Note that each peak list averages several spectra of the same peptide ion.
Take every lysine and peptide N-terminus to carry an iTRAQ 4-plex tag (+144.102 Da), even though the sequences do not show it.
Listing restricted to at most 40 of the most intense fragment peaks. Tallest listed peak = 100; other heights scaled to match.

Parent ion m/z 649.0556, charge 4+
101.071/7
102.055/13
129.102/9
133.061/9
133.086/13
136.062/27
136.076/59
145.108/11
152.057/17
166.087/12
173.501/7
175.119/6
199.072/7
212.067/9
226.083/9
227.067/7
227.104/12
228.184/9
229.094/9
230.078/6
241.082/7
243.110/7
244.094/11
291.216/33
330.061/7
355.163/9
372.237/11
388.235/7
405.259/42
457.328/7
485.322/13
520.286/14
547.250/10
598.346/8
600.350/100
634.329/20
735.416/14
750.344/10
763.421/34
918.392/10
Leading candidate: INLDYPEQNNNQDQENDNK
Estimated confidence: fairly confident, 90%
Modified residues: only the fixed ones; Formula: C101[13C]6H165N31[15N]2O42; Calculated mass: 2592.1932 Da; Explained intensity: 62%; Backbone bonds with an ion: 7 of 18; Residues whose order the peaks leave open: I1-N2, Y5-E15
Assigned peaks:
| m/z | ion |
|---|---|
| 101.071 | immonium Q |
| 102.055 | immonium E |
| 136.076 | immonium Y |
| 145.108 | whole tag |
| 227.104 | int PE |
| 229.094 | int NN |
| 230.078 | int ND |
| 243.110 | int QN |
| 244.094 | int QD |
| 291.216 | y1 |
| 355.163 | int PEQ |
| 372.237 | b2 |
| 388.235 | y2-NH3 |
| 405.259 | y2 |
| 457.328 | a3 |
| 485.322 | b3 |
| 520.286 | y3 |
| 600.350 | b4 |
| 634.329 | y4 |

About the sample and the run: The origin of the sample is Plasmodium falciparum. Note that fragmentation was by HCD.